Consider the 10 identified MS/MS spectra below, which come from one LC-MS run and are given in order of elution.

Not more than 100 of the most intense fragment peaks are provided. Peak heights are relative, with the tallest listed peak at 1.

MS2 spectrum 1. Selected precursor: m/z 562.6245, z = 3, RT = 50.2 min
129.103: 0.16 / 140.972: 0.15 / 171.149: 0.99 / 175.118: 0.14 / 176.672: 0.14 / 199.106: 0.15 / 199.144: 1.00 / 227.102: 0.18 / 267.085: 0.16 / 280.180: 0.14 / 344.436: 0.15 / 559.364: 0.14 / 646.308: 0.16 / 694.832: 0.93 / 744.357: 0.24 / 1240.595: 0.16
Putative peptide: VVVPEEEETDIKNGK [0.90]
Modifications: none | Protein's organism: Bacillus subtilis | Neutral mass: 1684.852 Da
Fragment annotation:
b2 199.14
a2 171.15
y12(2+) 694.83
y13(2+) 744.36
int. PE 227.10
b11 1240.60
y11(2+) 646.31
y1-H2O 129.10
int. PE-CO 199.11
y5 559.36
y5(2+) 280.18

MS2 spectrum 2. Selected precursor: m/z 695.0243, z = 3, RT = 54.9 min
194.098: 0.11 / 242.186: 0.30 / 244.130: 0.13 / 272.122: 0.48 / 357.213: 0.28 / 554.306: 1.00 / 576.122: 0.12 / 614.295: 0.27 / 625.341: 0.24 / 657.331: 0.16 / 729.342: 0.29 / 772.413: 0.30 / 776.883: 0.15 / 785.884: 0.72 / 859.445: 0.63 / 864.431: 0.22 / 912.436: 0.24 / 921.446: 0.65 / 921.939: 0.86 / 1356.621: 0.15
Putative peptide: LKDGVLTESGSHSFAPGAGPR [0.99]
Modifications: none | Protein's organism: Bacillus subtilis | Neutral mass: 2082.051 Da
Fragment annotation:
y6 554.31
y19(2+) iso1 921.94
y16(2+) 785.88
y19(2+) 921.45
y9 859.45
int. DGV 272.12
y8 772.41
b2 242.19
y15(2+) 729.34
b3 357.21
y13(2+) 614.30
y7 625.34
y19-H2O(2+) 912.44
y20(3+) 657.33
y16-H2O(2+) 776.88
y14 1356.62
int. KD 244.13

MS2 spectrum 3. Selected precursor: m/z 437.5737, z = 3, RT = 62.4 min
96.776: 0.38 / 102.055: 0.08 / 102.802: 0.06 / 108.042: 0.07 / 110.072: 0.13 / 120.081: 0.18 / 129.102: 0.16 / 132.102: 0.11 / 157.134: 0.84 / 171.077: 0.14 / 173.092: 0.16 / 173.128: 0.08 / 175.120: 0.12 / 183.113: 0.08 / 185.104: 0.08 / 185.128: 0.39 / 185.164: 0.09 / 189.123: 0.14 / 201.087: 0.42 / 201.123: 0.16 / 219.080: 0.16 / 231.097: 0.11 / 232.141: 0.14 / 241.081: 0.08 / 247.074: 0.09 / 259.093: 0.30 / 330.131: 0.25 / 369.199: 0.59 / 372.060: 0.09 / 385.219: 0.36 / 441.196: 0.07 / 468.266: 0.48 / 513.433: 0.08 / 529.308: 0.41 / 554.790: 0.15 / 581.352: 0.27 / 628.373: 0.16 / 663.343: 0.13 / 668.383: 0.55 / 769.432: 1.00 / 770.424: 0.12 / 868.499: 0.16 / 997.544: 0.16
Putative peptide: LAEEVTSLVHGR [0.99]
Modifications: none | Protein's organism: Bacillus subtilis | Neutral mass: 1309.699 Da
Fragment annotation:
y7 769.43
a2 157.13
y3 369.20
y6 668.38
y4 468.27
int. AE 201.09
b2 185.13
y7(2+) 385.22
int. EE 259.09
y5 581.35
int. AEE 330.13
int. VT 201.12
y9 997.54
y8 868.50
int. AE-CO 173.09
y10-H2O(2+) 554.79
y2 232.14
H immonium 110.07
y1 175.12
int. EE-CO 231.10
int. EE-H2O 241.08
E immonium 102.06
int. VT-H2O 183.11
int. VT-CO 173.13
y3(2+) 185.10

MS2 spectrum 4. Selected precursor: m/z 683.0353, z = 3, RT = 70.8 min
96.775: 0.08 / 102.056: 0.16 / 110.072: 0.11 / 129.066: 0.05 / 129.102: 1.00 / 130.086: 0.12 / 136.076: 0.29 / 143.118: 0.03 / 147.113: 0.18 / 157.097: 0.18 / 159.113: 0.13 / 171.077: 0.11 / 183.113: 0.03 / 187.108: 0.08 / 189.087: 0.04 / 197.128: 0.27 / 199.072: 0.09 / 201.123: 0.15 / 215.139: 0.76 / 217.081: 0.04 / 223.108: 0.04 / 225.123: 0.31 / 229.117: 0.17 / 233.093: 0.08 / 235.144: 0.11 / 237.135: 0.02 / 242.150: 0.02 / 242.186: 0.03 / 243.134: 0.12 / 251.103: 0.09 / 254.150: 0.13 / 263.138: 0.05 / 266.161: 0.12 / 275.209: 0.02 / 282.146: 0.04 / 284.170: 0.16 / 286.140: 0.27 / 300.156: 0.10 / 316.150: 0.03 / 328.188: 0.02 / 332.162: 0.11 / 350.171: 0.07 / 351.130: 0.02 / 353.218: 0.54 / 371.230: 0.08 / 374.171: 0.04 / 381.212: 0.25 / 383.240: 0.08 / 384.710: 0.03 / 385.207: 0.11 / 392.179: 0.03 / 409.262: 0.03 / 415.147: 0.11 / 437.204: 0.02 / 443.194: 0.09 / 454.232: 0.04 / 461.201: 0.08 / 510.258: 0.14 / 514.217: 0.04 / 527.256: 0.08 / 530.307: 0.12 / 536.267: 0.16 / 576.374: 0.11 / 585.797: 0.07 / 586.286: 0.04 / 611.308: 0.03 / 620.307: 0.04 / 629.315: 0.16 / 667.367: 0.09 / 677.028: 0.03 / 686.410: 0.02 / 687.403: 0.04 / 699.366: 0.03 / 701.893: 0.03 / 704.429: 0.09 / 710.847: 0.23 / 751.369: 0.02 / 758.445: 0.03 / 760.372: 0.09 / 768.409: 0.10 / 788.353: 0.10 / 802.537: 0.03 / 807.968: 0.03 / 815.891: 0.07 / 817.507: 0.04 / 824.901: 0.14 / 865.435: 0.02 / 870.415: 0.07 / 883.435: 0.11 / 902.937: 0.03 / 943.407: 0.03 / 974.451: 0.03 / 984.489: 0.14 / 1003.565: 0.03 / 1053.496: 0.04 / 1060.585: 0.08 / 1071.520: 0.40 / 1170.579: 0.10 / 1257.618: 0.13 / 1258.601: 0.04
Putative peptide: ESTDVIKDVGGELQTSIKK [0.90]
Modifications: none | Protein's organism: Bacillus subtilis | Neutral mass: 2046.084 Da
Fragment annotation:
y1-H2O 129.10
y1 147.11
a1 102.06
y1-NH3 130.09
b4-H2O 415.15
y5 576.37
y6 704.43
b2-H2O 199.07
y10 1060.59
b8-H2O 870.42
a2 189.09
b5-H2O 514.22
y7 817.51
b2 217.08
y6-NH3 687.40
y14(2+) 758.45
y13(2+) 701.89
p-H2O(3+) 677.03
y15(2+) 807.97
y7(2+) 409.26
y9 1003.57
y2 275.21
y6-H2O 686.41
Another precursor seems to contribute: ELGVEVYSVSTDTHFVHK, charge 3, m/z 683.01; its peaks: b2 243.13, y2 284.17, b3 300.16, y3 383.24, y4 530.31, y5 667.37, y6 768.41, y7 883.44, y8 984.49, y9 1071.52, y10 1170.58, y11 1257.62

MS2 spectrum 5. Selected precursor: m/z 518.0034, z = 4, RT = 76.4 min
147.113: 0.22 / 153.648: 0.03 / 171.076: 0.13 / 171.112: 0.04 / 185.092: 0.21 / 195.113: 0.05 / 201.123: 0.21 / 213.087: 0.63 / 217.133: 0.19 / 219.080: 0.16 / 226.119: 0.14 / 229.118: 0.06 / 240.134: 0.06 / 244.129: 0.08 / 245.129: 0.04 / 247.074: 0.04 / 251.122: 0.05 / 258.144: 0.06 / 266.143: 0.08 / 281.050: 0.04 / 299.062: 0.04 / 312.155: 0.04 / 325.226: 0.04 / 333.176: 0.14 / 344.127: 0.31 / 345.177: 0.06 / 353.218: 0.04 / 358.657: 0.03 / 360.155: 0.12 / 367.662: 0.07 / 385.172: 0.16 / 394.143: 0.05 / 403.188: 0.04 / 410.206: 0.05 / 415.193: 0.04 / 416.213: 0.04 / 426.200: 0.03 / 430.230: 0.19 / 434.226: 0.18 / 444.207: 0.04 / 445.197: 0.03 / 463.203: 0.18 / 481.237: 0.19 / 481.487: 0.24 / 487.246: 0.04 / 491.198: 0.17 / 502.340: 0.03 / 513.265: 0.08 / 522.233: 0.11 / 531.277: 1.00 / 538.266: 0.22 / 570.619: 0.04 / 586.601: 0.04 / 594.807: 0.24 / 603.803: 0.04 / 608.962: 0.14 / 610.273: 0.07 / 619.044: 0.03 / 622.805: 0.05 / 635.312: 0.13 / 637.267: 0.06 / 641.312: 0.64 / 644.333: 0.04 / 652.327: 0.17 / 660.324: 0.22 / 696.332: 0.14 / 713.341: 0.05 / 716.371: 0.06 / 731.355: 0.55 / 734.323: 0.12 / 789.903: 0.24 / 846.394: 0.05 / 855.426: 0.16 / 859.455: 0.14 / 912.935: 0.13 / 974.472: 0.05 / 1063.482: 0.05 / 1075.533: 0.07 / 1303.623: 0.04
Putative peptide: FPDMFKDITDKAEPTGEK [0.99]
Modifications: none | Protein's organism: Bacillus subtilis | Neutral mass: 2067.984 Da
Fragment annotation:
y5 531.28
y17(3+) 641.31
int. PD 213.09
y7 731.36
int. PDM 344.13
y11(2+) 594.81
y14(2+) 789.90
y17(4+) iso1 481.49
y10(2+) 538.27
y1 147.11
y6 660.32
int. DI-CO 201.12
int. PD-CO 185.09
y8(2+) 430.23
y17(4+) 481.24
a2 217.13
a4 463.20
y4 434.23
b4 491.20
y12(2+) 652.33
y15(2+) 855.43
int. DM-CO 219.08
int. EPTG 385.17
y16(3+) 608.96
y8 859.46
y3 333.18
b12-H2O(2+) 696.33
y16(2+) 912.94
b3 360.16
int. PDMFKD 734.32
y5-H2O 513.27
y5(2+) 266.14
int. KD 244.13
y10 1075.53
int. TDK 345.18
y2-H2O 258.14
y13(2+) 716.37
int. DI 229.12
y9 974.47
y7-H2O 713.34
int. DMF 394.14
y4-H2O 416.21
y12 1303.62
int. DM 247.07
int. DKAE 444.21
y15(3+) 570.62
b2 245.13
int. DITD 445.20

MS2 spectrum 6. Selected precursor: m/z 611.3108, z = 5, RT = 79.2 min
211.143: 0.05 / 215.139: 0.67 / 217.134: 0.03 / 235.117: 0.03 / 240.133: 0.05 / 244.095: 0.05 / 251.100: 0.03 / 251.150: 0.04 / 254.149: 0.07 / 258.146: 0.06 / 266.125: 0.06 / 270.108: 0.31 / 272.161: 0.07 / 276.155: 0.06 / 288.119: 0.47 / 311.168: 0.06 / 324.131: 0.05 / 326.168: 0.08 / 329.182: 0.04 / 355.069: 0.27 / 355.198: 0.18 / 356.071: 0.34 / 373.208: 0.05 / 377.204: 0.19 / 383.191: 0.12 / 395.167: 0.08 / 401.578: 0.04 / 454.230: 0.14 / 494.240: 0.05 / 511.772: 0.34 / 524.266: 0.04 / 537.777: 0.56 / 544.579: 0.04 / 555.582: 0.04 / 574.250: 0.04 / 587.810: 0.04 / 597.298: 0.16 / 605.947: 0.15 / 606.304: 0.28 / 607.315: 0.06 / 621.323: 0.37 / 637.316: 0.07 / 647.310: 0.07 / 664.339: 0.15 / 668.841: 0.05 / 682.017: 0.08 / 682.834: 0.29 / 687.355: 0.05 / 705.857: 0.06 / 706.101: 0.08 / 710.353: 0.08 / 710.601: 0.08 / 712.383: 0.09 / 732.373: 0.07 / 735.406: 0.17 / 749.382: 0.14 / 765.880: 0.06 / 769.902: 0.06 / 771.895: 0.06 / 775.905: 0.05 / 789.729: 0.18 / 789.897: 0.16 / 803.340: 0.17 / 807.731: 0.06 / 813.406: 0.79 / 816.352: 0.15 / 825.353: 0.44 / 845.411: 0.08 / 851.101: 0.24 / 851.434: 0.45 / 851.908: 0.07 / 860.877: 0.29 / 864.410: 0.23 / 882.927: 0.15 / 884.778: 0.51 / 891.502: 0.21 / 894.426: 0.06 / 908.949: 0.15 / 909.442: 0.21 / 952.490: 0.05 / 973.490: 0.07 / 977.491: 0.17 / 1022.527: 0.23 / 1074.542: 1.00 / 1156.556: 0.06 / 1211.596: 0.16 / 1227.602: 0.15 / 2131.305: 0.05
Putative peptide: TLGETIAGHEVKDYDVIHPLDQPFTEK [0.99]
Modifications: none | Protein's organism: Bacillus subtilis | Neutral mass: 3051.518 Da
Fragment annotation:
y9 1074.54
y21(3+) 813.41
b2 215.14
y9(2+) 537.78
y23(3+) 884.78
int. GET 288.12
y14(2+) 851.43
y5 621.32
int. GET-H2O 270.11
y10(2+) 606.30
y22(3+) 851.10
y17(2+) 1022.53
y7 864.41
y3 377.20
y20(3+) 789.73
y8 977.49
y10 1211.60
y10-H2O(2+) 597.30
y15(2+) 908.95
int. PLDQ 454.23
y6 749.38
b4-H2O 383.19
y12(2+) 712.38
y17(3+) 682.02
int. PLD 326.17
int. AGHE 395.17
b3 272.16
b3-H2O 254.15
y2 276.16
y5(2+) 311.17
int. AGH 266.13
y13(2+) 769.90
y2-H2O 258.15
int. PL 211.14
int. GHE 324.13
int. DQ 244.10
int. IH 251.15
y4 524.27
int. HP 235.12

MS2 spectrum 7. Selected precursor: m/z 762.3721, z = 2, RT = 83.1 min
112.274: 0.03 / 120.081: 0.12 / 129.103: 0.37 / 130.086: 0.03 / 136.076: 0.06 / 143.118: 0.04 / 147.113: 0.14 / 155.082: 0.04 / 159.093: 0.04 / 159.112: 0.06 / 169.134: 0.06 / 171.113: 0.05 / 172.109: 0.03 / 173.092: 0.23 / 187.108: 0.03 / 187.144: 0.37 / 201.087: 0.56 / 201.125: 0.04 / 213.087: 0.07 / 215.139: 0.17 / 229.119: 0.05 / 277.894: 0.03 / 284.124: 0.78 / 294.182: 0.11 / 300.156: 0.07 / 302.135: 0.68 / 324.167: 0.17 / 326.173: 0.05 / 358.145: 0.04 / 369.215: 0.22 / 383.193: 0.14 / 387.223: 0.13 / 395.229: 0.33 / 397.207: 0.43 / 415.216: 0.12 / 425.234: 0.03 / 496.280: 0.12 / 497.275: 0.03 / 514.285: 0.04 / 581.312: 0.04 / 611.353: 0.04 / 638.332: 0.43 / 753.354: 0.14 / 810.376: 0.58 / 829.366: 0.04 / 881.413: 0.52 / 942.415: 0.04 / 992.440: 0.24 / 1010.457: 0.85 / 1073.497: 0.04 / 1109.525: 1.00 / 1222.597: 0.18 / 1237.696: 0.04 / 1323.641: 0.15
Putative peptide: AETIVEAGDGWTFK [0.99]
Modifications: none | Protein's organism: Bacillus subtilis | Neutral mass: 1522.730 Da
Fragment annotation:
y10 1109.53
y9 1010.46
b3-H2O 284.12
b3 302.14
y7 810.38
b2 201.09
y8 881.41
b4-H2O 397.21
y5 638.33
int. TI-CO 187.14
y1-H2O 129.10
y3 395.23
y9-H2O 992.44
a2 173.09
y11 1222.60
int. TI 215.14
y12 1323.64
y6 753.35
y1 147.11
a4 387.22
b4 415.22
F immonium 120.08
b5-H2O 496.28
y2 294.18
int. VEA 300.16
int. VE 229.12
y4 581.31
b5 514.29
int. VE-CO 201.13
W immonium 159.09
y1-NH3 130.09

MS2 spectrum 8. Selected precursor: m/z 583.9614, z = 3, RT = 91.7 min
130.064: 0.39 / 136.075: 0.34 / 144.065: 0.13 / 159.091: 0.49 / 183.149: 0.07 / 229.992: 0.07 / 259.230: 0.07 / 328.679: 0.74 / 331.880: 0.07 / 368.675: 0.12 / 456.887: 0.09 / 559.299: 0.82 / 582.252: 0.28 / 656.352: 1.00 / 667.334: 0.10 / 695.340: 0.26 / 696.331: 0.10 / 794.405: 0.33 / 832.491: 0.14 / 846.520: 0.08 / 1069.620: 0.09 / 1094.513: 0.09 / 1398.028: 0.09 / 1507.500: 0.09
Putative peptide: DTEVHIVWNPPWTR [0.90]
Modifications: none | Protein's organism: Bacillus subtilis | Neutral mass: 1748.862 Da
Fragment annotation:
y5 656.35
y4 559.30
y5(2+) 328.68
W immonium 159.09
b7 794.41
b5 582.25
b6 695.34

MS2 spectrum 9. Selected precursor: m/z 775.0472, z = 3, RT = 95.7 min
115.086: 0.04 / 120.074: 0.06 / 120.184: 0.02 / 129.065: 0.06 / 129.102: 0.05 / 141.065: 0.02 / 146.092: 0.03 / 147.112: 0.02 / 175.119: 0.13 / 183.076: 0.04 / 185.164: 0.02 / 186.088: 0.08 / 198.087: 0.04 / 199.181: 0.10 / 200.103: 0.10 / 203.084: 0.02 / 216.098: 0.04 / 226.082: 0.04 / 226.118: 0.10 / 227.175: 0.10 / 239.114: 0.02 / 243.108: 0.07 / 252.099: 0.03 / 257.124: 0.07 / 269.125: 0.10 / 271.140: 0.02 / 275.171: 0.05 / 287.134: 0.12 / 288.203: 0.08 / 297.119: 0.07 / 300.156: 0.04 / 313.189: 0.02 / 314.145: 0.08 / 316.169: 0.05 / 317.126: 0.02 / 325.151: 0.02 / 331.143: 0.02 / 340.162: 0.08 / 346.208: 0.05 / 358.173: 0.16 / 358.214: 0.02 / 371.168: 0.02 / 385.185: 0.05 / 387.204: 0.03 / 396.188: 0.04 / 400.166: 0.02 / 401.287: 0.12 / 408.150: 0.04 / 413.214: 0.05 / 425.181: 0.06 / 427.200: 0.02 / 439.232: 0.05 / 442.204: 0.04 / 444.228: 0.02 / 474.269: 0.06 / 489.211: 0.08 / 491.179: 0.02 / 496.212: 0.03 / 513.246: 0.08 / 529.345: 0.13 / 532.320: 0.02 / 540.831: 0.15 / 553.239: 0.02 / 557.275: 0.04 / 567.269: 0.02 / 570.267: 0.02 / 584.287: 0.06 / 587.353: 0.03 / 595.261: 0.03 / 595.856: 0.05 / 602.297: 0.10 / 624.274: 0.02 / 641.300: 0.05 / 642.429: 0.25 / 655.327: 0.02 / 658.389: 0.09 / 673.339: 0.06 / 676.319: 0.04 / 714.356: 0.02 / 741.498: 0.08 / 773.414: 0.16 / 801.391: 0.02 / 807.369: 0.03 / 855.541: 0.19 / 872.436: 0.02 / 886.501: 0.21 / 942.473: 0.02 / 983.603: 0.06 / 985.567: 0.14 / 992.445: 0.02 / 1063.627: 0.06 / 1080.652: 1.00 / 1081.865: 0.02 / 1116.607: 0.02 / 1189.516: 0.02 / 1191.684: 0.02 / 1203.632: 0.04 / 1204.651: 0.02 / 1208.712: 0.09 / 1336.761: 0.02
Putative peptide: IIMC[Carbamidomethyl]SAMGQQSMVIDAIQAGAK [0.99]
Modifications: carbamidomethylation on C4 | Protein's organism: Bacillus subtilis | Neutral mass: 2322.120 Da
Fragment annotation:
y9 886.50
y8 773.41
y10 985.57
a2 199.18
b2 227.18
y7 658.39
y5 474.27
y4 346.21
y3 275.17
y1-H2O 129.10
b6 676.32
y12 1203.63
y8(2+) 387.20
y6 587.35
b7 807.37
b3 358.21
b11-H2O 1189.52
y1 147.11
y11 1116.61
b9 992.45

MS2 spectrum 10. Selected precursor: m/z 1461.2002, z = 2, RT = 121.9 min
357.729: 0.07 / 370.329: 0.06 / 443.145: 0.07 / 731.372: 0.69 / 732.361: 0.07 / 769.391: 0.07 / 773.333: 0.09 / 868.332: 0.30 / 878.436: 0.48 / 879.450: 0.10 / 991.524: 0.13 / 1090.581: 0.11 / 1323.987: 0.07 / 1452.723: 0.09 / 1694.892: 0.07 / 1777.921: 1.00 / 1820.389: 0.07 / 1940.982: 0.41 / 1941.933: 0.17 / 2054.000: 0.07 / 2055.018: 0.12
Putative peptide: IEESDMYLYPDLNTFVIFPWTAEK [0.90]
Modifications: none | Protein's organism: Bacillus subtilis | Neutral mass: 2920.386 Da
Fragment annotation:
y15 1777.92
y6 731.37
y7 878.44
y16 1940.98
b7 868.33
y8 991.52
y9 1090.58

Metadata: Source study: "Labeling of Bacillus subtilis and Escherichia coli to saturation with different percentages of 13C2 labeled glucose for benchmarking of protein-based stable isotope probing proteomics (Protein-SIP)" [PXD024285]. Organisms in this study: Escherichia coli and Bacillus subtilis subsp. subtilis 6051-HGW. Sample details: strain: ATCC 6051; material: cells; medium: Bacillus minimal medium with glucose; treatment: glucose-2-13C labeling; dose: 0% 13C2 glucose (natural abundance). Proteolysis was carried out with trypsin. The fragmentation method was HCD, and the measurements were made on Q Exactive Plus.